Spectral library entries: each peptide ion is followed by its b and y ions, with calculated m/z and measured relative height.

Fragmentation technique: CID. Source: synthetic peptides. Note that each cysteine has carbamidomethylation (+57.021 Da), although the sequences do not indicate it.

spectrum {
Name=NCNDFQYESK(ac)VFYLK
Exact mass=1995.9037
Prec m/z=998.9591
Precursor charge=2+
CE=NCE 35
389.124 (21) = b3 | 423.260 (51) = y3 | 463.771 (5) = y7²⁺ | 504.151 (17) = b4 | 528.292 (6) = y8²⁺ |
570.329 (100) = y4 | 651.219 (21) = b5 | 664.764 (9) = b10²⁺ | 669.397 (59) = y5 | 673.853 (9) = y10²⁺ |
714.298 (17) = b11²⁺ | 779.278 (31) = b6 | 787.833 (10) = b12²⁺ | 839.503 (23) = y6 | 861.922 (5) = y13²⁺ |
869.364 (18) = b13²⁺ | 926.535 (76) = y7 | 941.938 (16) = y14²⁺ | 942.341 (33) = b7 | 1055.577 (72) = y8 |
1071.384 (21) = b8 | 1158.416 (5) = b9 | 1218.641 (100) = y9 | 1328.521 (19) = b10 | 1346.699 (40) = y10 |
1427.590 (46) = b11 | 1493.767 (38) = y11 | 1574.658 (12) = b12 | 1608.794 (28) = y12 | 1722.837 (17) = y13 |
1737.721 (13) = b13 | 1850.805 (18) = b14
}

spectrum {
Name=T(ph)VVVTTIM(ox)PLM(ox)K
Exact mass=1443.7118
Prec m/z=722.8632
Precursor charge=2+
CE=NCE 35
281.090 (5) = b2 | 294.148 (4) = y2 | 380.158 (49) = b3 | 382.706 (3) = y6²⁺ | 407.232 (2) = y3 |
433.230 (2) = y7²⁺ | 479.227 (13) = b4 | 483.754 (5) = y8²⁺ | 504.285 (100) = y4 | 533.288 (5) = y9²⁺ |
580.274 (5) = b5 | 582.822 (21) = y10²⁺ | 632.356 (3) = y11²⁺ | 651.320 (83) = y5 | 681.322 (7) = b6 |
764.404 (43) = y6 | 794.406 (7) = b7 | 865.452 (46) = y7 | 941.441 (17) = b8 | 966.500 (85) = y8 |
1065.568 (91) = y9 | 1151.578 (1) = b10 | 1164.637 (10) = y10 | 1298.614 (2) = b11
}

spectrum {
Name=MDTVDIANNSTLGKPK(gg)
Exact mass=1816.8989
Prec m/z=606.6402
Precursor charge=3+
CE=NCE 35
243.655 (1) = y3²⁺ | 247.075 (9) = b2 | 261.156 (4) = y1 | 272.166 (2) = y4²⁺ | 328.708 (8) = y5²⁺ |
348.122 (6) = b3 | 358.208 (17) = y2 | 379.232 (5) = y6²⁺ | 422.748 (6) = y7²⁺ | 447.191 (9) = b4 |
479.769 (7) = y8²⁺ | 486.303 (14) = y3 | 536.791 (21) = y9²⁺ | 543.325 (100) = y4 | 562.218 (17) = b5 |
572.309 (19) = y10²⁺ | 628.852 (16) = y11²⁺ | 656.409 (37) = y5 | 675.302 (25) = b6 | 686.365 (36) = y12²⁺ |
730.856 (6) = b14²⁺ | 735.899 (15) = y13²⁺ | 746.339 (13) = b7 | 757.457 (23) = y6 | 779.383 (8) = b15²⁺ |
786.423 (47) = y14²⁺ | 843.936 (22) = y15²⁺ | 844.489 (24) = y7 | 860.382 (6) = b8 | 958.532 (2) = y8 |
974.425 (3) = b9 | 1061.457 (2) = b10 | 1162.505 (5) = b11
}

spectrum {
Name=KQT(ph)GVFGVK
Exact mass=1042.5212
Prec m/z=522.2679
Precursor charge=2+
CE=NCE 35
147.113 (1) = y1 | 246.181 (3) = y2 | 257.161 (17) = b2 | 303.203 (15) = y3 | 438.175 (19) = b3 |
449.215 (4) = b8²⁺ | 450.271 (32) = y4 | 458.220 (3) = y8²⁺ | 495.196 (3) = b4 | 549.340 (5) = y5 |
594.265 (13) = b5 | 606.361 (100) = y6 | 741.333 (11) = b6 | 787.375 (13) = y7 | 798.355 (6) = b7 |
897.423 (30) = b8 | 915.434 (9) = y8
}

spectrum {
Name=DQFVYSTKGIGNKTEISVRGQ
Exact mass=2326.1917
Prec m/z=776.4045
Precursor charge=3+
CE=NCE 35
244.093 (12) = b2 | 360.199 (2) = y3 | 391.161 (19) = b3 | 445.241 (2) = y8²⁺ | 459.267 (3) = y4 |
490.230 (7) = b4 | 509.288 (4) = y9²⁺ | 546.299 (12) = y5 | 566.309 (2) = y10²⁺ | 594.820 (7) = y11²⁺ |
651.362 (4) = y12²⁺ | 653.293 (6) = b5 | 655.822 (2) = b12²⁺ | 659.383 (18) = y6 | 679.873 (16) = y13²⁺ |
719.870 (5) = b13²⁺ | 740.325 (8) = b6 | 743.920 (12) = y14²⁺ | 770.394 (1) = b14²⁺ | 788.426 (16) = y7 |
794.444 (7) = y15²⁺ | 834.915 (5) = b15²⁺ | 837.960 (34) = y16²⁺ | 841.373 (2) = b7 | 889.474 (25) = y8 |
891.457 (6) = b16²⁺ | 919.492 (100) = y17²⁺ | 934.973 (3) = b17²⁺ | 969.468 (50) = b8 | 984.507 (1) = b18²⁺ |
1017.569 (3) = y9 | 1026.489 (3) = b9 | 1042.560 (53) = y19²⁺ | 1062.558 (1) = b19²⁺ | 1091.069 (6) = b20²⁺ |
1131.612 (1) = y10 | 1139.573 (5) = b10 | 1188.633 (3) = y11 | 1196.595 (2) = b11 | 1310.638 (2) = b12 |
1358.739 (2) = y13 | 1438.733 (1) = b13
}